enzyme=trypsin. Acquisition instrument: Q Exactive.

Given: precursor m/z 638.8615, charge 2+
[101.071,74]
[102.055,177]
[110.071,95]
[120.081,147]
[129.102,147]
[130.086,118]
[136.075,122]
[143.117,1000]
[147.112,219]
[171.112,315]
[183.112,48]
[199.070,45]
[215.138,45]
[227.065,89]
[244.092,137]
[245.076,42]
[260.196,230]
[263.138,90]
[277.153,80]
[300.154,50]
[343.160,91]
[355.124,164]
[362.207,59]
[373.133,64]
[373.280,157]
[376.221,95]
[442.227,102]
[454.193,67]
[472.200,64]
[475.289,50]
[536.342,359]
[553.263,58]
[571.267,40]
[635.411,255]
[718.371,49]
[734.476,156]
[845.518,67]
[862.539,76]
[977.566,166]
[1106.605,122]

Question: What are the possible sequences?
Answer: GLEDQVVYLLK 99%

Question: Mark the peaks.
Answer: 147.112 y1+ +K, 260.196 y2+ +L, 373.280 y3+ +L, 536.342 y4+ +Y, 635.411 y5+ +V, 734.476 y6+ +V, 862.539 y7+ +Q, 977.566 y8+ +D, 1106.605 y9+ +E, 171.112 b2+ +GL, 300.154 b3+ +E, 129.102 y1-H2O+, 130.086 y1-NH3+, 845.518 y7-NH3+, 143.117 a2+, 227.065 int ED-H2O, 244.092 int DQ, 245.076 int ED, 263.138 int VY, 277.153 int YL, 343.160 int DQV, 355.124 int EDQ-H2O, 362.207 int VVY, 373.133 int EDQ, 376.221 int VYL, 442.227 int DQVV, 472.200 int EDQV, 475.289 int VVYL, 101.071 immonium Q, 102.055 immonium E, 136.075 immonium Y